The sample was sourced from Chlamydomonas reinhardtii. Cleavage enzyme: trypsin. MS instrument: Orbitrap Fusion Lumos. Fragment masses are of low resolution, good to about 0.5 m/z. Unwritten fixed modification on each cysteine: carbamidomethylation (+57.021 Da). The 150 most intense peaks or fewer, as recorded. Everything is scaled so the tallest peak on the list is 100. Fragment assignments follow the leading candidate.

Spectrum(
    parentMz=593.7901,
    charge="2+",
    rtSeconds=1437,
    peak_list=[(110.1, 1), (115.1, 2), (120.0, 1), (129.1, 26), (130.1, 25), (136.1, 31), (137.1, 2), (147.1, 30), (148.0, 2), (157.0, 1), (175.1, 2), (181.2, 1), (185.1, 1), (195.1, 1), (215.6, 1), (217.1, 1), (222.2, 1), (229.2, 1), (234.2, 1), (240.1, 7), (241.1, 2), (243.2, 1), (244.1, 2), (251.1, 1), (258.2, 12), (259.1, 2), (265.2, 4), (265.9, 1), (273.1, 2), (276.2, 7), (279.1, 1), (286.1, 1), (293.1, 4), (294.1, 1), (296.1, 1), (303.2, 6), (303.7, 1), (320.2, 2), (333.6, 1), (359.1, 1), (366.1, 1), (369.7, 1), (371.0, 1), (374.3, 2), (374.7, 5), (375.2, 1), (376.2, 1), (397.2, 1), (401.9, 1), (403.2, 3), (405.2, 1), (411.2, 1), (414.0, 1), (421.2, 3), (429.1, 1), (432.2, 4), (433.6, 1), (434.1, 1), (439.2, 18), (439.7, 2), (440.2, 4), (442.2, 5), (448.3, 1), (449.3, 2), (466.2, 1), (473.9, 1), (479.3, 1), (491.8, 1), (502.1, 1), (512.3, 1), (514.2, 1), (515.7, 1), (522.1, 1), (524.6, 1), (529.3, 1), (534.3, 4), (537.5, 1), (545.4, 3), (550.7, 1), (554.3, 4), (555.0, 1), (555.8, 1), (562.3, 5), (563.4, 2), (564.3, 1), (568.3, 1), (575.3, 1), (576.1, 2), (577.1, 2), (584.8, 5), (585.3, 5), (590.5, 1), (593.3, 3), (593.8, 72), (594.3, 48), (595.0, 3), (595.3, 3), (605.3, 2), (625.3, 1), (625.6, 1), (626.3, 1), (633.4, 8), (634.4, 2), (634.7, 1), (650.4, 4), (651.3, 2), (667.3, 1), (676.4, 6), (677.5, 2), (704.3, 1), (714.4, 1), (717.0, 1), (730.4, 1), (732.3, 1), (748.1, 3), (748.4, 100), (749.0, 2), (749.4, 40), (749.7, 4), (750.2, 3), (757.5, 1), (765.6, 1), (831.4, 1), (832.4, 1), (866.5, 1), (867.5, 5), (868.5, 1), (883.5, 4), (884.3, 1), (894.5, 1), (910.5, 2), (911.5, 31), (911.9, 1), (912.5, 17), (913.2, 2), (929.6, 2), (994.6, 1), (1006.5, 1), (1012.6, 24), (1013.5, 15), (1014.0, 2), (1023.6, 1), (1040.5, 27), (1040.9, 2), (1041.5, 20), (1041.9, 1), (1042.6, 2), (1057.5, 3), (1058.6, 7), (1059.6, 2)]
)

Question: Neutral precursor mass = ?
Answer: (m/z − 1.00728) × 2 = 1185.566 Da.

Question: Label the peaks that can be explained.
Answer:
mz,ion
147.1,y1 +K
276.2,y2 +E
439.2,y3 +Y
554.3,y4 +D
867.5,y7 +ELA
320.2,b2 +YR
562.3,b4 +EL
633.4,b5 +A
748.4,b6 +D
911.5,b7 +Y
1040.5,b8 +E
129.1,y1-18
258.2,y2-18
303.2,b2-17
432.2,b3-17
545.4,b4-17
605.3,a5
883.5,a7
1012.6,a8
584.8,parent-18^2
563.4,b4 M+1
634.4,b5 M+1
868.5,y7 M+1

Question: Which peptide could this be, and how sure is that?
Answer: YRELADYEK (0.99)

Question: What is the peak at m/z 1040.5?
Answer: The m/z 1040.5 peak is b8, meaning the first 8 residues (YRELADYE), charge 1+.

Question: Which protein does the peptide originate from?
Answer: Chromatin-remodelling complex ATPase ISWI2 (CHLRE_12g508150v5, Q4JLR9), residues 895 to 903.

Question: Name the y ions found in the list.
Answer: y1, y2, y3, y4 and y7.

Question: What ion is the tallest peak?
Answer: Peak m/z 748.4 -> b6: the first 6 residues (YRELAD), charge 1+.